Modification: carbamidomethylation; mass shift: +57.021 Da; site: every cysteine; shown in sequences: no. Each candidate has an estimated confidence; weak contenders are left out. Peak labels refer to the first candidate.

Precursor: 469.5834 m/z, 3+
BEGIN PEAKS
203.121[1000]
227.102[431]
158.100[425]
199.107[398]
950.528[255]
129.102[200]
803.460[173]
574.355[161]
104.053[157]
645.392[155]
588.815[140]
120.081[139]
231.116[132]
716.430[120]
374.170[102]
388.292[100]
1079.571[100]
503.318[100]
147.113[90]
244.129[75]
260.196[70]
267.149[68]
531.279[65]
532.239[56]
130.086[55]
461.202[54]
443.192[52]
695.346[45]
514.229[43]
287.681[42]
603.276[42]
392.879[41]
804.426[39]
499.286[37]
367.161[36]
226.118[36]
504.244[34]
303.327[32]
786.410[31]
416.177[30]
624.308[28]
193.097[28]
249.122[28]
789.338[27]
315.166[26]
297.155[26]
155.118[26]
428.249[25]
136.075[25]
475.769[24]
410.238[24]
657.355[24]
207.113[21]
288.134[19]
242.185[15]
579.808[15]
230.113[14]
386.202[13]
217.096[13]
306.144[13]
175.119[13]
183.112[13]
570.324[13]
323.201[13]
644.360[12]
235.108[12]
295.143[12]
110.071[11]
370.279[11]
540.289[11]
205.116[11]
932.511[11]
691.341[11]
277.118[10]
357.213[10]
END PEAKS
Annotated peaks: 147.11 (y1), 260.20 (y2), 388.29 (y3), 503.32 (y4), 574.36 (y5), 287.68 (y5^2+), 645.39 (y6), 323.20 (y6^2+), 716.43 (y7), 803.46 (y8), 950.53 (y9), 475.77 (y9^2+), 1079.57 (y10), 540.29 (y10^2+), 588.82 (y11^2+), 392.88 (y11^3+), 231.12 (b2), 129.10 (y1-18), 130.09 (y1-17), 242.19 (y2-18), 370.28 (y3-18), 932.51 (y9-18), 531.28 (y10-18^2+), 579.81 (y11-18^2+), 203.12 (a2), 199.11 (int(PE-28)), 207.11 (int(FS-28)), 217.10 (int(FS-18)), 227.10 (int(PE)), 230.11 (int(SAA)), 235.11 (int(FS)), 244.13 (int(DK)), 249.12 (int(EF-28)), 277.12 (int(EF)), 288.13 (int(FSA-18)), 306.14 (int(FSA)), 315.17 (int(ADK)), 357.21 (int(DKL)), 374.17 (int(PEF)), 386.20 (int(AADK)), 428.25 (int(ADKL)), 461.20 (int(PEFS)), 532.24 (int(PEFSA)), 603.28 (int(PEFSAA)), 104.05 (M immonium), 120.08 (F immonium)
Rank 1: MVPEFSAAADKLK
Estimated confidence: confident, 99%
Chemical formula: C63H103N15O19S
Calculated mass: 1405.7275 Da
Intensity explained: 80%
Bond coverage: 11 of 12
Observed mass: 1405.728 Da
Residues the ladder does not order: M1-V2

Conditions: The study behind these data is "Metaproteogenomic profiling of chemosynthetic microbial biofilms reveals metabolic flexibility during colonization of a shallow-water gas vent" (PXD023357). Proteins were cut into peptides with trypsin.